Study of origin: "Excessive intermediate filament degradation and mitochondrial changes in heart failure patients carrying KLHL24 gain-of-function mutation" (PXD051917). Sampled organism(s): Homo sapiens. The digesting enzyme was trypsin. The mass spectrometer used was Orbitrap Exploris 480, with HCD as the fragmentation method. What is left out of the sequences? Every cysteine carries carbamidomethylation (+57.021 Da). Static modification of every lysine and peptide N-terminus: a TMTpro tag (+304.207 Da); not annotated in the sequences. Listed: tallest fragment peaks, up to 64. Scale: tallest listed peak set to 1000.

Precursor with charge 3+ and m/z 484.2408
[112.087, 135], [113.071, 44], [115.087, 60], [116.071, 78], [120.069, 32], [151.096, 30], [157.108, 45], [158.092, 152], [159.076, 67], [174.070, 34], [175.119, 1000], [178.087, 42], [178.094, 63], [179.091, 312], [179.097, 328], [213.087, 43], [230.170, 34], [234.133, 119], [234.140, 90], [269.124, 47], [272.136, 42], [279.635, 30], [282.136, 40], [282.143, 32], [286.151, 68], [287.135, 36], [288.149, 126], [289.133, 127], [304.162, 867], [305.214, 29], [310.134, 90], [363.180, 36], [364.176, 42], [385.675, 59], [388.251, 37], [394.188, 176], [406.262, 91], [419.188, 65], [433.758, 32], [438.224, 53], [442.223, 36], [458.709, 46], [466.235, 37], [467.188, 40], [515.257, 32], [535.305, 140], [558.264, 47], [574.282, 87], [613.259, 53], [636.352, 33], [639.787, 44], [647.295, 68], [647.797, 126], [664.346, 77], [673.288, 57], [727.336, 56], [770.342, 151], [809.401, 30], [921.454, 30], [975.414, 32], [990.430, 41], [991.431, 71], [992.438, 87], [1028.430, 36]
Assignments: 175.119 -> y1, 304.162 -> y2, 419.188 -> y3, 288.149 -> y4^2, 394.188 -> y6^2, 458.709 -> y7^2, 406.262 -> b1, 535.305 -> b2, 664.346 -> b3, 574.282 -> b7^2, 157.108 -> y1-18, 158.092 -> y1-17, 286.151 -> y2-18, 287.135 -> y2-17, 558.264 -> y4-17, 279.635 -> y4-17^2, 673.288 -> y5-17, 770.342 -> y6-17, 385.675 -> y6-17^2, 1028.430 -> y8-17, 636.352 -> a3, 213.087 -> PD internal, 272.136 -> DR internal, 613.259 -> PDRDE internal, 112.087 -> immonium R-17, 305.214 -> tag ion
Interpretation: TEEPDRDER [very strong]
PTMs: only the fixed ones; Chemical formula: C52[13C]7H96N16[15N]2O24; Calculated mass: 1449.7020 Da; Precursor mass error: -1.0 ppm; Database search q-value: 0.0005; Protein match: Luc7-like protein 3 (LUC7L3, O95232); Taxon: Homo sapiens; Order not fixed by the main ion series: P4-D5